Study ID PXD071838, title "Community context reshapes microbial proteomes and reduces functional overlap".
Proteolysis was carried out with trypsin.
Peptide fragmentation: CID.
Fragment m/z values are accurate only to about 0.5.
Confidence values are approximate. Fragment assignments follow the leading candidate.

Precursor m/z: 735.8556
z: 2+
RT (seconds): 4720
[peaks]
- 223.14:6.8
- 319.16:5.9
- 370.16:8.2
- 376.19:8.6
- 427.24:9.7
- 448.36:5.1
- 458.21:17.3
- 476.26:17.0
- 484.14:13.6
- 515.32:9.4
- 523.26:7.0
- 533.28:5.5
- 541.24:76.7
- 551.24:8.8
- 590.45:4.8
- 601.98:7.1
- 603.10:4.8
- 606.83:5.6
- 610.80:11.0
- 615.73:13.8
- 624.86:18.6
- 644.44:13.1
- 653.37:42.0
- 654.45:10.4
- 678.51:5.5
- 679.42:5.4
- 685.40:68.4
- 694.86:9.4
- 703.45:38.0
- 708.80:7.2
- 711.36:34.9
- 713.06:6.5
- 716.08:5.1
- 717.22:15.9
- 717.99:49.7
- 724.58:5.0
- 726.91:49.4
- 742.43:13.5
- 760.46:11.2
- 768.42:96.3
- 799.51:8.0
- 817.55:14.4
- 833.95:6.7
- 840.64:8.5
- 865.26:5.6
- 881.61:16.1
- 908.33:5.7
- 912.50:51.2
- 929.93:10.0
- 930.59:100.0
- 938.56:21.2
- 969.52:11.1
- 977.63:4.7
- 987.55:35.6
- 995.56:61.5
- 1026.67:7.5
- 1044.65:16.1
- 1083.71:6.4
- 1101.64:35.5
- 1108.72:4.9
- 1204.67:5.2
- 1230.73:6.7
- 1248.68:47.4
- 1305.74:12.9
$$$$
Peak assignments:
- y2, 223.14
- y3, 370.16
- y4, 427.24
- y5, 484.14
- y6, 541.24
- y8, 711.36
- y9, 768.42
- y10, 881.61
- y11, 938.56
- y12, 995.56
- y13, 1108.72
- b5, 476.26
- b6, 533.28
- b7, 590.45
- b8, 703.45
- b9, 760.46
- b10, 817.55
- b11, 930.59
- b12, 987.55
- b13, 1044.65
- b14, 1101.64
- b15, 1248.68
- b16, 1305.74
- y6-18, 523.26
- y12-18, 977.63
- y15-18, 1204.67
- b5-18, 458.21
- b6-18, 515.32
- b8-18, 685.40
- b9-18, 742.43
- b10-18, 799.51
- b11-18, 912.50
- b12-18, 969.52
- b13-18, 1026.67
- b14-18, 1083.71
- b15-18, 1230.73
- a5, 448.36
- parent-18^2, 726.91
Possible sequences: {"M[+15.9949]TGGLGGLGGLGGGFGF": "high"}
PTMs: oxidation on M1
Error: -0.4 ppm
Explained intensity: 76%
Measured neutral mass: 1469.697 Da